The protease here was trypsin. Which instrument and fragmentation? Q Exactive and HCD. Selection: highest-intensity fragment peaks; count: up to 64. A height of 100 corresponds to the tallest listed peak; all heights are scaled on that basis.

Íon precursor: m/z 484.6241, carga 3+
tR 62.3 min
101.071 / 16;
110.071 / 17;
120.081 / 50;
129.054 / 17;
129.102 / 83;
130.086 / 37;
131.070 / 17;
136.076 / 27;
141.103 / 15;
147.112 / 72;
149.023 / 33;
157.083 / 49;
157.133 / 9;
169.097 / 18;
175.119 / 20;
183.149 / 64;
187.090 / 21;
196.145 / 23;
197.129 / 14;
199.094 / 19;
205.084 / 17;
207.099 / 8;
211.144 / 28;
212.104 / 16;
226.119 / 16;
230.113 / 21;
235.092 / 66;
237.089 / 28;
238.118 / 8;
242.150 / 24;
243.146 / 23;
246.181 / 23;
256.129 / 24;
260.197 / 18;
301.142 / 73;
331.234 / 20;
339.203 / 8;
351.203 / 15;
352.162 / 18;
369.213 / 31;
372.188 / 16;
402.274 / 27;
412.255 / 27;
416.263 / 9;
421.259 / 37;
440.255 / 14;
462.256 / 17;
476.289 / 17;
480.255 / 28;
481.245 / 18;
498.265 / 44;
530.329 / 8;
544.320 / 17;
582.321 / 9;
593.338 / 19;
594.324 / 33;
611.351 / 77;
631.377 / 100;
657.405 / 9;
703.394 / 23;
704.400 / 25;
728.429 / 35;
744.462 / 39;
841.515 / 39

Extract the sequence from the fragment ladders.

The precursor at m/z 484.6241, charge 3+, has a neutral mass of 1450.850 Da.

The y series is read from the C-terminus and starts from water plus a proton (19.018):
y1 147.112: +128.094 = K
y2 260.197: +113.085 = L/I
y3 331.234: +71.037 = A
y4 402.274: +71.040 = A
y5 530.329: +128.055 = Q
y6 631.377: +101.048 = T
y7 744.462: +113.085 = L/I
y8 841.515: +97.053 = P
Last y ion to whole peptide (MH+): 610.34 = a gap that this step does not resolve

For the b series, read from the N-terminus and start from a proton (1.007):
b2 243.146: +242.139 = possibly E + L/I, or K + N (order not shown)
b? 498.265: +255.119 = a gap that this step does not resolve
b? 611.351: +113.086 = L/I

The steps fix [242.139 Da][255.119 Da]LPLTQAALK, where a mass stands for residues that they leave open. L is written for L/I.

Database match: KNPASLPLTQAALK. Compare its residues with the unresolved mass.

The gap of 242.139 is KN, calculated 242.138.
The gap of 255.119 is PAS, calculated 255.122.
Peptide mass: 1450.851 Da (calculated).

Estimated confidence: 99%
Explained peaks:
| m/z | ion |
|---|---|
| 147.11 | y1 |
| 260.20 | y2 |
| 331.23 | y3 |
| 402.27 | y4 |
| 530.33 | y5 |
| 631.38 | y6 |
| 744.46 | y7 |
| 841.52 | y8 |
| 421.26 | y8++ |
| 243.15 | b2 |
| 498.27 | b5 |
| 611.35 | b6 |
| 129.10 | y1-H2O |
| 130.09 | y1-NH3 |
| 412.26 | y8-H2O++ |
| 226.12 | b2-NH3 |
| 480.26 | b5-H2O |
| 481.25 | b5-NH3 |
| 593.34 | b6-H2O |
| 594.32 | b6-NH3 |
| 238.12 | int(PAS-H2O) |
| 256.13 | int(PAS) |
| 369.21 | int(PASL) |
| 372.19 | int(TQAA) |
| 582.32 | int(PLTQAA) |
| 101.07 | Q immonium |